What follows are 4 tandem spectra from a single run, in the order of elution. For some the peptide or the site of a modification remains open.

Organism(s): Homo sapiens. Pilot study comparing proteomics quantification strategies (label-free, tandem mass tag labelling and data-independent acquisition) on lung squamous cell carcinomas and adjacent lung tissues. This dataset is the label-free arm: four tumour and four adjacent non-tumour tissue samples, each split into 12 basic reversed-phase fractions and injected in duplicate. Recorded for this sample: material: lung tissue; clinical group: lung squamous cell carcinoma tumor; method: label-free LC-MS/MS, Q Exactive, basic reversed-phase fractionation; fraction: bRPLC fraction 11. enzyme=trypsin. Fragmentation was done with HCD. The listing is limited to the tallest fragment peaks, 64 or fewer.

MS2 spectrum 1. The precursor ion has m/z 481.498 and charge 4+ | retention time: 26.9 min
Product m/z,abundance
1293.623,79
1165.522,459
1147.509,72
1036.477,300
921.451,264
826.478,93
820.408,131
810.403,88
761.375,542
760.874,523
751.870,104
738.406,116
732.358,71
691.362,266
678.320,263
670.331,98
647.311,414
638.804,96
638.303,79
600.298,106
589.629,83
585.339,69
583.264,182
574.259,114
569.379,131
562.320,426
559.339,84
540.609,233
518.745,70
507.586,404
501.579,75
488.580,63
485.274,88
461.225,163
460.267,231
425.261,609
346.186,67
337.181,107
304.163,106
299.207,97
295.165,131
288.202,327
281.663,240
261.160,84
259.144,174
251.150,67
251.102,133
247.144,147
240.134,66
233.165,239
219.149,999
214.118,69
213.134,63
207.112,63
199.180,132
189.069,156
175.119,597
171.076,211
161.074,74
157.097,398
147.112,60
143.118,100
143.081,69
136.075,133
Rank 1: (+43.01)-LFVGGIKEDTEEHHLR
Match confidence: 0.50
Not ruled out: (+43.01)-IFVGGIKEDTEEHHLR, 0.50
Measured neutral mass: 1921.963 Da
Fragment ions (top candidate): 157.10 [b1], 175.12 [y1], 213.13 [y3++], 214.12 [internal VGG], 219.15 [internal FV-CO], 247.14 [internal FV], 251.15 [internal HL], 281.66 [y4++], 288.20 [y2], 299.21 [internal GIK], 304.16 [b2], 337.18 [y5-H2O++], 346.19 [y5++], 425.26 [y3], 461.23 [y7++], 488.58 [y12+++], 507.59 [y13+++], 518.75 [y8++], 540.61 [y14+++], 562.32 [y4], 574.26 [y9-H2O++], 583.26 [y9++], 589.63 [y15+++], 638.30 [y10-H2O++], 638.80 [y10-NH3++], 647.31 [y10++], 691.36 [y5], 732.36 [y12++], 751.87 [y13-H2O++], 760.87 [y13++], 761.38 [y13++ M+1], 810.40 [y14++], 820.41 [y6], 921.45 [y7], 1036.48 [y8], 1147.51 [y9-H2O], 1165.52 [y9], 1293.62 [y10]

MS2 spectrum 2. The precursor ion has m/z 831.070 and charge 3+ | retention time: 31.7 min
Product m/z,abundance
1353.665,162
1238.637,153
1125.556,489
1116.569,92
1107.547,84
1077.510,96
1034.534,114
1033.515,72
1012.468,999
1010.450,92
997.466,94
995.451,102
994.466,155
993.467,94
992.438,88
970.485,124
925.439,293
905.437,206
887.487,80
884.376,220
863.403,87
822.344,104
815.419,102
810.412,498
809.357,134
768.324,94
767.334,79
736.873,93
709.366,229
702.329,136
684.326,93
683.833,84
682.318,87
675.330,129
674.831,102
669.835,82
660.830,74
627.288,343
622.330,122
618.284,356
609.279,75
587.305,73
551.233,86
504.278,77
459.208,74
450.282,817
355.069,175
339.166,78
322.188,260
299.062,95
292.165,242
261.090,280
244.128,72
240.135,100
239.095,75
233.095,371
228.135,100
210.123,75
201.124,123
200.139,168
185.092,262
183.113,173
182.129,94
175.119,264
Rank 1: EMYKTDLEKDIISDTSGDFRK
Match confidence: 0.99
Not ruled out: none
Monoisotopic mass: 2490.1948 Da
Measured neutral mass: 2490.188 Da
Fragment ions: 183.11 [internal IS-H2O], 201.12 [internal IS], 233.10 [a2], 244.13 [internal KD], 261.09 [b2], 292.17 [internal YK], 450.28 [y3], 459.21 [internal TDLE], 618.28 [b10-H2O++], 622.33 [y5], 627.29 [b10++], 674.83 [b11-H2O++], 675.33 [b11-H2O++ M+1], 683.83 [b11++], 709.37 [y6], 768.32 [b6], 810.41 [y7], 863.40 [b7-H2O], 925.44 [y8], 970.49 [y17++], 992.44 [b8-H2O], 994.47 [y9-H2O], 995.45 [y9-NH3], 1010.45 [b8], 1012.47 [y9], 1034.53 [y18++], 1107.55 [y10-H2O], 1125.56 [y10], 1238.64 [y11], 1353.67 [y12]

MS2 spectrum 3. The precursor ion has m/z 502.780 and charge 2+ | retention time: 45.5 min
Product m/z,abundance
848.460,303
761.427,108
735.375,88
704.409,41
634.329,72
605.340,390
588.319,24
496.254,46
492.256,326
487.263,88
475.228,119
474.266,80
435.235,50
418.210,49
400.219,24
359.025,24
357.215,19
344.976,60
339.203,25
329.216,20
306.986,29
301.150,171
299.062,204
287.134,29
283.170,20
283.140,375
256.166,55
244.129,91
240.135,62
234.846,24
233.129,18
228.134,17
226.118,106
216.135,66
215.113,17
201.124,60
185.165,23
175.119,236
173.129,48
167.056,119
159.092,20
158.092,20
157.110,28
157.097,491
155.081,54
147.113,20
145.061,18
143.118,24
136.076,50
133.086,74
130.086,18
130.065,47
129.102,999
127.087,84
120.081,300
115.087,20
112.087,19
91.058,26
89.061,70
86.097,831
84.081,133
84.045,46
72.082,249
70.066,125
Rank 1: (+43.01)-ISGVIGPYR
Match confidence: 0.99
Not ruled out: none
Monoisotopic mass: 1003.5451 Da
Measured neutral mass: 1003.545 Da
Fragment ions: 70.07 [immonium P], 72.08 [immonium V], 86.10 [immonium L/I], 112.09 [immonium R-NH3], 127.09 [internal GP-CO], 129.10 [a1], 136.08 [immonium Y], 145.06 [internal SG], 155.08 [internal GP], 157.10 [b1], 157.11 [y1-H2O], 158.09 [y1-NH3], 175.12 [y1], 216.14 [a2], 226.12 [b2-H2O], 244.13 [b2], 283.14 [b3-H2O], 301.15 [b3], 357.22 [internal SGVI], 400.22 [b4], 418.21 [y3-NH3], 435.24 [y3], 475.23 [y4-NH3], 492.26 [y4], 588.32 [y5-NH3], 605.34 [y5], 704.41 [y6], 761.43 [y7], 848.46 [y8]

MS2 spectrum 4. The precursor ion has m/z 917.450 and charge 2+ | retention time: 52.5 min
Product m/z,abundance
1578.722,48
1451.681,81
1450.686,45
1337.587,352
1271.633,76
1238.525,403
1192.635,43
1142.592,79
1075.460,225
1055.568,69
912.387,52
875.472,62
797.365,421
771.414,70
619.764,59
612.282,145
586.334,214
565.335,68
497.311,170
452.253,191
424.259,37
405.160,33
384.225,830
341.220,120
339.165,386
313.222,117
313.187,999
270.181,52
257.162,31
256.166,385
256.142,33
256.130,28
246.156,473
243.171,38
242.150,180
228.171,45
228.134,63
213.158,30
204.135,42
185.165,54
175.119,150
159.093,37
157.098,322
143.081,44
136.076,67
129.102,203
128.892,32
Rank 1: (+43.01)-LVGAIVYYDGQHNDAR
Match confidence: 0.99
Not ruled out: none
Monoisotopic mass: 1832.8806 Da
Measured neutral mass: 1832.885 Da
Fragment ions: 129.10 [a1], 136.08 [immonium Y], 157.10 [b1], 175.12 [y1], 185.17 [internal IV-CO], 213.16 [internal IV], 228.13 [internal VGA], 228.17 [a2], 242.15 [internal GAI], 246.16 [y2], 256.17 [b2], 313.19 [b3], 341.22 [internal VGAI], 384.23 [b4], 497.31 [b5], 612.28 [y5], 619.76 [y10++], 797.37 [y7], 912.39 [y8], 1075.46 [y9], 1238.53 [y10], 1337.59 [y11], 1450.69 [y12], 1578.72 [y14]